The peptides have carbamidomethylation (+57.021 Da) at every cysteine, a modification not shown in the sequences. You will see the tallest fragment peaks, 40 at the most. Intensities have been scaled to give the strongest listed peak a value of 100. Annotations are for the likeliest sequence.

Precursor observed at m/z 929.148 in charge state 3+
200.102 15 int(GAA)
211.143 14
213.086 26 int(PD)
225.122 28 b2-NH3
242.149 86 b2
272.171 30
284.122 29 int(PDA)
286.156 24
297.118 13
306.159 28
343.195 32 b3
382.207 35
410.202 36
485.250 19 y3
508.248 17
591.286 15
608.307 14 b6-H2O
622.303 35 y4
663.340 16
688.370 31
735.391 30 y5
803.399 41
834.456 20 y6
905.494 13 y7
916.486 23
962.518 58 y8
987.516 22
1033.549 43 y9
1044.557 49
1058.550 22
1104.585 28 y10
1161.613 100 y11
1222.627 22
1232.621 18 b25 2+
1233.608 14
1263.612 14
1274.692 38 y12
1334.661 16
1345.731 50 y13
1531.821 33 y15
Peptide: LQTPDALGCQGLSVALGAAGAVLHYFR 0.99
Chemical formula: C124H197N35O36S; Organism: Nitrospira moscoviensis; Measured neutral mass: 2784.422 Da; Order not shown by the fragments: L1-Q2, P4-L12, S13-V14, F26-R27

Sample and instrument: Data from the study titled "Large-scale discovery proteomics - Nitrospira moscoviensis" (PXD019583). Sampled organism(s): Nitrospira moscoviensis. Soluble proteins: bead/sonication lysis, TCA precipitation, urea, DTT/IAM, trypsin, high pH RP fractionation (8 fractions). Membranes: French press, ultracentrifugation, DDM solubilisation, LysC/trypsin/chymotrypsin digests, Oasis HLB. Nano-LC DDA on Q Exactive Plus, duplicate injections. Sample conditions: run type: fraction series; strain: M-1; genome: NZ_CP011801.1; material: cells; medium: NOB mineral salts medium with nitrite; setting: membrane bioreactor, steady state; extract: soluble protein fraction, high pH reversed-phase fractionated; fraction: high pH fraction 8. enzyme=trypsin.